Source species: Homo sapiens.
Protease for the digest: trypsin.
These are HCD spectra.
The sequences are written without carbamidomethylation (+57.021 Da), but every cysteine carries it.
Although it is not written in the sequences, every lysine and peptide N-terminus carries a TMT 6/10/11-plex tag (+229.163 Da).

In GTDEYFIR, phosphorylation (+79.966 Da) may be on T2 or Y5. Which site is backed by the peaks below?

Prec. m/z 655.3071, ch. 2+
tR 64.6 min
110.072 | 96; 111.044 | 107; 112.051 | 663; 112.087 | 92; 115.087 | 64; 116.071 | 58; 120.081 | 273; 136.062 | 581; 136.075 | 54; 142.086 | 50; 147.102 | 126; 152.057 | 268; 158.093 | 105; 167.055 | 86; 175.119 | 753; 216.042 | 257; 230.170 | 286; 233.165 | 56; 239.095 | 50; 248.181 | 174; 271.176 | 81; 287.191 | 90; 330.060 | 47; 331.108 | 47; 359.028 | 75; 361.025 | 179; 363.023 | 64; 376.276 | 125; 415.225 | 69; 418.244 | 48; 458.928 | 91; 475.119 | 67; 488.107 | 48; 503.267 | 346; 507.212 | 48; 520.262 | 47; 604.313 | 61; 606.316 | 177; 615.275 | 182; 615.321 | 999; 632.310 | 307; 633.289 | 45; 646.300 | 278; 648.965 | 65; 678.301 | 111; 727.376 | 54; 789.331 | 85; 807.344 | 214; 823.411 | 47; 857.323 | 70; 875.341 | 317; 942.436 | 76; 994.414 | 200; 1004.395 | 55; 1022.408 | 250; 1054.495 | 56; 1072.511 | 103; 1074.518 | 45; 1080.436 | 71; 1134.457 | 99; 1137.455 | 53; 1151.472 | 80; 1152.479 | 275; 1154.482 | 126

The modified residue is Y5: GTDEY(ph)FIR. Checked against b(3) at 503.267, b(4) at 632.310 and y(5) at 807.344: Y5 fits, no fit for T2.

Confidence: 99%
Ions assigned: 175.12 = y(1); 503.27 = b(3); 875.34 = b(5); 632.31 = b(4); 230.17 = whole tag; 646.30 = prec-18^2+; 120.08 = imm. F; 216.04 = imm. Y(ph); 1022.41 = b(6); 807.34 = y(5); 994.41 = a(6); 606.32 = prec-98^2+; 678.30 = y(4); 158.09 = y(1)-17; 112.09 = imm. R-17; 287.19 = b(1); 789.33 = y(5)-18; 271.18 = y(2)-17; 857.32 = b(5)-18; 604.31 = a(4); 1004.40 = b(6)-18; 136.08 = imm. Y; 488.11 = int(DEY(ph)); 418.24 = y(3)-17